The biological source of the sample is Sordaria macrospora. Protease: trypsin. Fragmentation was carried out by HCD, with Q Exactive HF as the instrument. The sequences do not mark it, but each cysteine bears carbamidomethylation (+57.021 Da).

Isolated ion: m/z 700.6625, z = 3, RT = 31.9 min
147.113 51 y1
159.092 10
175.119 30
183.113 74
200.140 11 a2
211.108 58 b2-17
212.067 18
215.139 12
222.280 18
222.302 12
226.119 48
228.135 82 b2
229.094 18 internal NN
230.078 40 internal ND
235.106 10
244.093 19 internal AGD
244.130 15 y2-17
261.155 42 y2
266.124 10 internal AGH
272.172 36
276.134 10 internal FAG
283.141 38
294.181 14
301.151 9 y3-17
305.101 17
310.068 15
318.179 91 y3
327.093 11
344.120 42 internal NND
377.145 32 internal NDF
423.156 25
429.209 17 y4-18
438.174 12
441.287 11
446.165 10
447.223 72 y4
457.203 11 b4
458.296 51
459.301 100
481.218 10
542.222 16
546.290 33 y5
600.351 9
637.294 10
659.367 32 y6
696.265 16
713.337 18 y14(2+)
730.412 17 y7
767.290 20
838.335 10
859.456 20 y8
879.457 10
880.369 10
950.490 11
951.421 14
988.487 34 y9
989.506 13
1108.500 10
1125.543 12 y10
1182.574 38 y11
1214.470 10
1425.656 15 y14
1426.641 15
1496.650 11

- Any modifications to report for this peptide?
  No, nothing to report.

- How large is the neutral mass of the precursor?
  2098.966 Da, calculated as (m/z − 1.00728) × 3.

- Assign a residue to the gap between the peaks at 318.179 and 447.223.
  Gap of 129.044 observed, consistent with residue mass 129.043 for glutamate (E).

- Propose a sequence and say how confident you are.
  LNNDFAGDAGHEEALVEGNK
Reliability: 0.99

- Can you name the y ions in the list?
  y1, y2, y3, y4, y5, y6, y7, y8, y9, y10, y11 and y14.

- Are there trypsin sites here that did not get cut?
  It has none.